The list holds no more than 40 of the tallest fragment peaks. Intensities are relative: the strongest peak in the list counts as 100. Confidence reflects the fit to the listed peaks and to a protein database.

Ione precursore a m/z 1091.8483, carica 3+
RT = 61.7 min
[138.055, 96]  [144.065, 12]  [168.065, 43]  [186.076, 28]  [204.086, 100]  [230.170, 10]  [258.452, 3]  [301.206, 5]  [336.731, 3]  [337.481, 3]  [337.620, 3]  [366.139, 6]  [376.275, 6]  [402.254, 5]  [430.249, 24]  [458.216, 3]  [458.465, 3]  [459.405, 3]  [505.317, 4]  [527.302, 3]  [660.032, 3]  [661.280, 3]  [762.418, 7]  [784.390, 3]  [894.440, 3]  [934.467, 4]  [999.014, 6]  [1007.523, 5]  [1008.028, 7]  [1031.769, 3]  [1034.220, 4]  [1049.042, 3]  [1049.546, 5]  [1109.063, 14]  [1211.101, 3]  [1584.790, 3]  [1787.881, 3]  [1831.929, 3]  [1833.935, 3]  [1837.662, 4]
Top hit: (tmt)-AEPPLNASAGDQEEK(tmt) carrying about 1257 Da of N-glycan of unsettled composition, taking the precursor as the M+2 isotope peak [90%]
Annotated peaks: 138.055 [ox HexNAc fragment] | 144.065 [ox HexNAc fragment] | 168.065 [ox HexNAc-2H2O] | 186.076 [ox HexNAc-H2O] | 204.086 [ox HexNAc] | 230.170 [tag ion] | 301.206 [b1] | 366.139 [ox HexHexNAc] | 376.275 [y1] | 402.254 [a2] | 430.249 [b2] | 505.317 [y2] | 527.302 [b3] | 762.418 [y4] | 784.390 [y13-NH3++] | 934.467 [y6] | 1007.523 [Y0++] | 1008.028 [Y0++ 13C] | 1109.063 [Y1++] | 1584.790 [y13]

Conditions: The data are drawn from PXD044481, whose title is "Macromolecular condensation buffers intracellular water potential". Source organism: Mus musculus. Conditions of this sample: material: primary lung fibroblasts; tmt channels: control, hypoosmotic, hyperosmotic, low temperature, high temperature (duplicates) mixed in one run. Digestion enzyme: trypsin. MS/MS on Q Exactive, fragmentation by HCD.